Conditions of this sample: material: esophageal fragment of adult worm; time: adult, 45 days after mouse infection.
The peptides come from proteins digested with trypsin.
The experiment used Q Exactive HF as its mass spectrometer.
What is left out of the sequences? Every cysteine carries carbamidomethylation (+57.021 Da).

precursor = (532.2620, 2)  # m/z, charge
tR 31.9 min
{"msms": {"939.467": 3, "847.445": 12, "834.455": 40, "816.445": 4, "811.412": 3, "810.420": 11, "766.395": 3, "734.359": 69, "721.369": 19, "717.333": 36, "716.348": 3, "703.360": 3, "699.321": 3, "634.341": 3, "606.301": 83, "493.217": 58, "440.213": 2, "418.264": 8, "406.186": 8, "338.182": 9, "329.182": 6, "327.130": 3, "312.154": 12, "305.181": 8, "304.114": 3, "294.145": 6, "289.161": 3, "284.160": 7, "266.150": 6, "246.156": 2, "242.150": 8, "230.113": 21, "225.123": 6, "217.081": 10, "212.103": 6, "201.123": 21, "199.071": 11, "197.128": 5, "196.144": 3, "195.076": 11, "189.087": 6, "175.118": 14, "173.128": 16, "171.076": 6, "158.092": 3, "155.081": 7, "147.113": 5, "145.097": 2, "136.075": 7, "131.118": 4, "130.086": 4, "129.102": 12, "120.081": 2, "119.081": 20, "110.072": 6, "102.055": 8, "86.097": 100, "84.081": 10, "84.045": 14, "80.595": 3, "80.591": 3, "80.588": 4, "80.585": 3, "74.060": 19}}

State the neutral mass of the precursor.
M = (m/z − 1.00728) × 2 = 1062.509 Da.

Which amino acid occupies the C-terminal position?
Arginine (R)

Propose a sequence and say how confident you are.
ESIQLSCAR [0.99]

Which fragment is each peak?
86.097 -> imm. L/I; 606.301 -> y5; 734.359 -> y6; 493.217 -> y4; 717.333 -> y6-NH3; 201.123 -> int SI; 173.128 -> int SI-CO; 84.045 -> imm. E-H2O; 175.118 -> y1; 312.154 -> b3-H2O; 847.445 -> y7; 199.071 -> b2-H2O; 217.081 -> b2; 242.150 -> int IQ; 406.186 -> y3; 102.055 -> a1; 189.087 -> a2; 329.182 -> int SIQ; 158.092 -> y1-NH3; 716.348 -> y6-H2O; 440.213 -> b4-H2O; 246.156 -> y2
Likely co-fragmented peptide: TQLSTDLSAK/2 at m/z 532.28, with 147.113 -> y1; 230.113 -> b2; 305.181 -> y3; 418.264 -> y4; 634.341 -> y6; 721.369 -> y7; 834.455 -> y8